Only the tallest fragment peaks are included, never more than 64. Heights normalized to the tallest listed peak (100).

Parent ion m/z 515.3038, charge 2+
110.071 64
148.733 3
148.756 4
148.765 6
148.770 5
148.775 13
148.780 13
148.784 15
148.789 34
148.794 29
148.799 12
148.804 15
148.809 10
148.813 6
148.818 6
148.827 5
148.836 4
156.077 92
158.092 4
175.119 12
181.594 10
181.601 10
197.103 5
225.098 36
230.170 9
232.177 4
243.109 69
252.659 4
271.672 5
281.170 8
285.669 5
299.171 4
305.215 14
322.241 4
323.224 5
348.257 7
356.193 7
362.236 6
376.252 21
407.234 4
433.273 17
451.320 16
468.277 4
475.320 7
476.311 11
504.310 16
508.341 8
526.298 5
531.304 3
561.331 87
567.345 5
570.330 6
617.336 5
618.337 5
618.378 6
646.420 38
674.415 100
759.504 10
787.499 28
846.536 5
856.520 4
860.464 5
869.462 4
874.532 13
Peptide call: (tmtpro)-AQGLISH
Confidence: 99%
Not ruled out: none
Mods: a TMTpro tag on the N-terminus
Molecular formula: C39[13C]7H77N11[15N]2O13
Calculated mass: 1028.5939 Da
Backbone bonds with an ion: 6 of 6
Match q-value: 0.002
Protein: Glycine N-acyltransferase-like protein (Gm4952, Q5FW57)
Fragment assignments:
y(1): 156.077
y(2): 243.109
y(3): 356.193
y(5): 526.298
b(1): 376.252
b(2): 504.310
b(3): 561.331
b(4): 674.415
b(5): 787.499
b(6): 874.532
y(2)-H2O: 225.098
b(6)-H2O: 856.520
a(1): 348.257
a(2): 476.311
a(4): 646.420
a(5): 759.504
a(6): 846.536
int. QGL: 299.171
H immonium: 110.071
tag ion: 305.215

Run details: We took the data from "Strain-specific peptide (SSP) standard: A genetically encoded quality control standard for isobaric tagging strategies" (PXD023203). Sample: Mus musculus. Sample conditions: material: liver; mixed channels: liver from 8 mouse strains (129S1/SvImJ, A/J, C57BL/6J, CAST/EiJ, NOD/ShiLtJ, NZO/HlLtJ, PWK/PhJ, WSB/EiJ). Proteins were proteolysed with trypsin. Mass spectrometer: Orbitrap Eclipse. Fragmentation method: HCD.